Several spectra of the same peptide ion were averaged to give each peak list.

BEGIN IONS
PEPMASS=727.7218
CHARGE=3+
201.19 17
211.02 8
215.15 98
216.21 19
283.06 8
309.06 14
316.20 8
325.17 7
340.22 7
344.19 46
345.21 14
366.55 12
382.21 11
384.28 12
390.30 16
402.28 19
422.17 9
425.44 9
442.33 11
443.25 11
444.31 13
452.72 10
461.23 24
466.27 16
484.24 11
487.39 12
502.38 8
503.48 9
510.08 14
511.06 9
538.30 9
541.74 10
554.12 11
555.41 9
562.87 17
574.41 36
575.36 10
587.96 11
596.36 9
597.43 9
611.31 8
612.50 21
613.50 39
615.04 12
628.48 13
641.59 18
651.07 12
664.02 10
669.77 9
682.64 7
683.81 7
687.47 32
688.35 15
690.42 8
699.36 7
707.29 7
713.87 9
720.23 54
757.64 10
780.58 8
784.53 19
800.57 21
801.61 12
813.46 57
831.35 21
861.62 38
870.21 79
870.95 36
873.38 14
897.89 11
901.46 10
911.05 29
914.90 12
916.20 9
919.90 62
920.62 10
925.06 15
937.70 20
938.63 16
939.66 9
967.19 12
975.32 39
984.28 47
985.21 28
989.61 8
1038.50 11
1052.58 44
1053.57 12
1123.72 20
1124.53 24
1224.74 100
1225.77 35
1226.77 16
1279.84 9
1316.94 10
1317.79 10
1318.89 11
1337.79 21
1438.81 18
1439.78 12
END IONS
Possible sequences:
- TLEVNGETITADHILIATGGR (99%)
Mods: none | Monoisotopic mass: 2180.1437 Da | Intensity explained: 49% | Protein's organism: Escherichia coli
Annotated peaks:
mz,ion
215.15,b2+
316.20,a3+
344.19,b3+
390.30,y4+
444.31,y5-NH3+
461.23,y5+
574.41,y6+
575.36,y6+ 13C
596.36,b6-H2O+
682.64,b13-H2O++
687.47,y7+
688.35,y7+ 13C
720.23,y14++
784.53,y15++
800.57,y8+
801.61,y8+ 13C
870.21,y17++
919.90,y18++
937.70,y9+
975.32,b19++ or y19-H2O++
984.28,y19++
1052.58,y10+
1053.57,y10+ 13C
1123.72,y11+
1224.74,y12+
1225.77,y12+ 13C
1337.79,y13+
1438.81,y14+
1439.78,y14+ 13C

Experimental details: Material from Escherichia coli was analysed. Which fragmentation method? HCD. Fragment masses are of low resolution, good to about 0.5 m/z.